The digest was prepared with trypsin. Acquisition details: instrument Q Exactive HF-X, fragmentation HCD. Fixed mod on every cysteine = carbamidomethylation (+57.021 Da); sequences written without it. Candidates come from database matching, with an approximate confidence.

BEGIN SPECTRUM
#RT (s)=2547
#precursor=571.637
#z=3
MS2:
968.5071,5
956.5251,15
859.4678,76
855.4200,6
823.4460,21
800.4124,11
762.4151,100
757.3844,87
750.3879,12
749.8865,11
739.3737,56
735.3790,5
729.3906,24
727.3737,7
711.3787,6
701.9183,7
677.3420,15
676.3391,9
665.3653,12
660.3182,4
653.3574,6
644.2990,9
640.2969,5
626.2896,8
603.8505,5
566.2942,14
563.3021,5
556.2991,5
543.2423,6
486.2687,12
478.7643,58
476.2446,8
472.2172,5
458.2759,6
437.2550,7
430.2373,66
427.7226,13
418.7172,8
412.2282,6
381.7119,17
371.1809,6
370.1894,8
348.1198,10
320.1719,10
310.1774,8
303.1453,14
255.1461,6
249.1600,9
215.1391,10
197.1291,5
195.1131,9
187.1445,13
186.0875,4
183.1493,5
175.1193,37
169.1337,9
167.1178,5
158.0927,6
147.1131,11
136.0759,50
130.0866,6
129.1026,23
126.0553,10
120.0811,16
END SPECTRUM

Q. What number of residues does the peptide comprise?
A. Its length is 15 residues.

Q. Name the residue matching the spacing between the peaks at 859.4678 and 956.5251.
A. That is a gap of 97.0573, so it matches proline (P) (residue mass 97.0528).

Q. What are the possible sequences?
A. LTSRDPSPPPVEYVR (99%)

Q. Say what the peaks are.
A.
  175.1193 y_1
  437.2550 y_3
  566.2942 y_4
  665.3653 y_5
  762.4151 y_6
  381.7119 y_6++
  859.4678 y_7
  430.2373 y_7++
  956.5251 y_8
  478.7643 y_8++
  749.8865 y_13++
  800.4124 y_14++
  215.1391 b_2
  458.2759 b_4
  757.3844 b_7
  427.7226 b_8++
  476.2446 b_9++
  158.0927 y_1-NH3
  197.1291 b_2-H2O
  739.3737 b_7-H2O
  370.1894 b_7-H2O++
  418.7172 b_8-H2O++
  187.1445 a_2
  729.3906 a_7
  167.1178 internal-PP-CO
  195.1131 internal-PP
  136.0759 immonium Y
  750.3879 y_13++ 13C

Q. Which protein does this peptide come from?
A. Myo-inositol dehydrogenase myo-inositol dehydrogenase (Esi_0297_0006, D7FVN4), residues 232 to 246.

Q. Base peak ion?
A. m/z 762.4151, ion y_6, the last 6 residues (PVEYVR), charge 1+.